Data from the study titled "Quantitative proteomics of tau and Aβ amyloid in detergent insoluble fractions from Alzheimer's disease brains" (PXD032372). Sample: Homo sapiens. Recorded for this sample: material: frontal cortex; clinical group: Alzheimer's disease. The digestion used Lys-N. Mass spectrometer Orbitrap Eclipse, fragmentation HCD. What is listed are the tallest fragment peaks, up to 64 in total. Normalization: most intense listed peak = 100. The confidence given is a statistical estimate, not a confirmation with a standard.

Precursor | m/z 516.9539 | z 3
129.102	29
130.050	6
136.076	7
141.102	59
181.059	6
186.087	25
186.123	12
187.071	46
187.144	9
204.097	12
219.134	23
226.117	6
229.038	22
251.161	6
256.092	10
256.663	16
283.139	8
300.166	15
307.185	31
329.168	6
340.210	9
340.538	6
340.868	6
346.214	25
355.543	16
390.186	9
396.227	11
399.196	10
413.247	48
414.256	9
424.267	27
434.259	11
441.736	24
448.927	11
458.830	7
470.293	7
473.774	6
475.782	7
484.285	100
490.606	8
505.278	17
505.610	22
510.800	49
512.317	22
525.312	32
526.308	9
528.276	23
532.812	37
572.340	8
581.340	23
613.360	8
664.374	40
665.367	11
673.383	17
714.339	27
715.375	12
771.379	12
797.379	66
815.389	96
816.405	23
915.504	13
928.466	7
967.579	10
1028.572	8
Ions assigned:
186.087 → y2-H2O
186.123 → b1
187.071 → y2-NH3
204.097 → y2
256.663 → b4++
283.139 → b2-NH3
300.166 → b2
307.185 → b5++
396.227 → b3-NH3
413.247 → b3
484.285 → b8++
512.317 → b4
532.812 → b9++
572.340 → b10-H2O++
581.340 → b10++
613.360 → b5
664.374 → b12-H2O++
673.383 → b12++
Sequence: [+57.0215]-KNIVTPRTPPPSQG (confidence 0.60) / K[+57.0215]NIVTPRTPPPSQG (confidence 0.30)
These differ only in where the modification sits.
Protein match: Myelin basic protein (MBP, P02686)
Protein's organism: Homo sapiens